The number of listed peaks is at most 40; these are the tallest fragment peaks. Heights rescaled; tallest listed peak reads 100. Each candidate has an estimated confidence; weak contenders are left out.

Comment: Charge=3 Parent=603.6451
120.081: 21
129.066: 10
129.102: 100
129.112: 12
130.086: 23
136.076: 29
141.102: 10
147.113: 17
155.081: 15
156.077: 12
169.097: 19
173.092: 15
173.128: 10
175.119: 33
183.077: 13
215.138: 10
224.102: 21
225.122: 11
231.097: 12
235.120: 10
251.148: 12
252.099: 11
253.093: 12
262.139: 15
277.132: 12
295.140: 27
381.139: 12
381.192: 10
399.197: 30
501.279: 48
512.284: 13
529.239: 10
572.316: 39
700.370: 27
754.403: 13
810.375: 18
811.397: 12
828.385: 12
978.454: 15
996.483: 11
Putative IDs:
1. EAVDRQEPALQAPTQR - 90%
Molecular formula: C75H125N25O27; Theoretical neutral mass: 1807.9177 Da; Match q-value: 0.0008; Residues whose order the peaks leave open: E1-E7, P8-A9, P13-Q15
Marked peaks: 175.12 [y1], 501.28 [y4], 572.32 [y5], 700.37 [y6], 828.39 [b7], 996.48 [b9], 183.08 [b2-H2O], 810.38 [b7-H2O], 173.09 [a2], 529.24 [internal DRQE], 129.11 [imm R]

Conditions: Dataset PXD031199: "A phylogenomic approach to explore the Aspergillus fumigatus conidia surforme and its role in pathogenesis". Conditions of this sample: material: conidial surface peptides (trypsin shaving); medium: potato dextrose agar. The digest was prepared with trypsin. Mass spectrometer used: Q Exactive HF.